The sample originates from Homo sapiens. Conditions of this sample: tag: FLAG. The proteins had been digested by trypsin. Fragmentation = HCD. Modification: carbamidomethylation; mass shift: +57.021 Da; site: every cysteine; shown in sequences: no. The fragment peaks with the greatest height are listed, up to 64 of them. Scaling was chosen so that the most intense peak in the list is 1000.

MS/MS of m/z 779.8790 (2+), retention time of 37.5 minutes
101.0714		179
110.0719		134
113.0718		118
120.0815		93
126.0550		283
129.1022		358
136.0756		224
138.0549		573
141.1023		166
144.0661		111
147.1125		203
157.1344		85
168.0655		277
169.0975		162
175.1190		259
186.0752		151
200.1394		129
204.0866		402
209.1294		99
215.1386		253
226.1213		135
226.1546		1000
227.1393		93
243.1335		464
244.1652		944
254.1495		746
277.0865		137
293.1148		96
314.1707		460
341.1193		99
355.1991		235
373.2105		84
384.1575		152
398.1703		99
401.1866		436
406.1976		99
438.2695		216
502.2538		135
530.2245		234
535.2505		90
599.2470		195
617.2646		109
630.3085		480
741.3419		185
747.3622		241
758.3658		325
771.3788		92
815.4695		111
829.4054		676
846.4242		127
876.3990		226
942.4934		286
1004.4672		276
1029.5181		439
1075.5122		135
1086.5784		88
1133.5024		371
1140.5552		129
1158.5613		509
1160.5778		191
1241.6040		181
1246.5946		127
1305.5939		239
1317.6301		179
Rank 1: (+42.01)-NLMESLAQGAEEPK (very high)
Protein match: Mitogen-activated protein kinase kinase kinase 5 (MAP3K5, Q99683)
Residues: 1068-1081
Species: Homo sapiens
Precursor neutral mass: 1557.743 Da
Residues whose order the peaks leave open: N1-M3, G9-A10
Fragment assignments:
| m/z | ion |
|---|---|
| 101.0714 | immonium Q |
| 129.1022 | y1-H2O |
| 147.1125 | y1 |
| 226.1546 | y2-H2O |
| 227.1393 | y2-NH3 |
| 244.1652 | y2 |
| 355.1991 | y3-H2O |
| 373.2105 | y3 |
| 384.1575 | b3-NH3 |
| 401.1866 | b3 |
| 406.1976 | y8-H2O(2+) |
| 502.2538 | y4 |
| 530.2245 | b4 |
| 599.2470 | b5-H2O |
| 617.2646 | b5 |
| 630.3085 | y6 |
| 741.3419 | y7-NH3 |
| 758.3658 | y7 |
| 829.4054 | y8 |
| 942.4934 | y9 |
| 1029.5181 | y10 |
| 1140.5552 | y11-H2O |
| 1158.5613 | y11 |